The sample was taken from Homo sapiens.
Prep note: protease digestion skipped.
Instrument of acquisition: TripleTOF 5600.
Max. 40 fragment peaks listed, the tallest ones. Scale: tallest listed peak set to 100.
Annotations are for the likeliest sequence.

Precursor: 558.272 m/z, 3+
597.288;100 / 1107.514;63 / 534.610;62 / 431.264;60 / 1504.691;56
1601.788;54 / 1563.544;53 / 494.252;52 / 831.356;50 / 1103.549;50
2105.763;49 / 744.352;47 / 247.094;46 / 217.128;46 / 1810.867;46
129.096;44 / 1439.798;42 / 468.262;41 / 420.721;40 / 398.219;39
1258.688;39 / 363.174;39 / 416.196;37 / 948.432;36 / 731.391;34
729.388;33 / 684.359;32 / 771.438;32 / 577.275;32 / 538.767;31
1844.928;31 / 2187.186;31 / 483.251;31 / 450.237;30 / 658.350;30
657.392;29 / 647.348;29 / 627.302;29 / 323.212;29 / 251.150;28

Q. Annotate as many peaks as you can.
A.
363.174  y3+
450.237  y4+
597.288  y5+
744.352  y6+
831.356  y7+
416.196  y7++
1107.514  y9+
1504.691  y12+
1601.788  y13+
729.388  b6+
538.767  b9++
398.219  internal FLH
658.350  internal PFLHY

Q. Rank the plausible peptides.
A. APFLHYLSM(ox)FSSKE - 99%